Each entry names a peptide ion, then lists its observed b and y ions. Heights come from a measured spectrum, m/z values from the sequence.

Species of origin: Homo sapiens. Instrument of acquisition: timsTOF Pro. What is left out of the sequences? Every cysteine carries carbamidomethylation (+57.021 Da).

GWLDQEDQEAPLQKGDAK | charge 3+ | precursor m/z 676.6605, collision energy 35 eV
244.108 51 b(2)+
357.192 14 b(3)+
390.198 31 y(4)+
472.219 100 b(4)+
528.788 5 y(10)++
592.817 48 y(11)++
646.352 40 y(6)+
778.881 86 y(14)++
836.395 52 y(15)++
844.347 39 b(7)+
856.489 31 y(8)+
892.937 63 y(16)++
927.526 33 y(9)+
972.406 25 b(8)+
1056.568 41 y(10)+
1184.627 42 y(11)+

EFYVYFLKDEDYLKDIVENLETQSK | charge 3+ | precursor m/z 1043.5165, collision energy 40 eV
234.145 8 y(2)+
277.118 98 b(2)+
440.182 46 b(3)+
463.251 51 y(4)+
539.250 44 b(4)+
592.294 52 y(5)+
702.313 80 b(5)+
702.372 58 y(12)++
819.421 30 y(7)+
840.446 43 y(14)++
927.453 100 b(14)++
948.463 42 y(8)+
1041.509 73 b(16)++
1047.532 54 y(9)+
1084.042 8 y(18)++
1275.643 39 y(11)+
1333.649 84 b(21)++
1345.184 65 y(22)++
1403.738 42 y(12)+

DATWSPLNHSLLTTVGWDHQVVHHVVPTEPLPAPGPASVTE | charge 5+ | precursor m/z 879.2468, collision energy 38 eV
249.108 65 y(2)+
288.119 38 b(3)+
348.177 60 y(3)+
603.298 36 y(6)+
658.283 25 b(6)+
718.862 80 b(13)++
757.373 100 y(8)+
828.410 43 y(9)+
847.431 30 b(16)++
925.463 36 y(10)+
940.471 49 b(17)++
1264.642 59 y(13)+
1465.738 59 b(26)++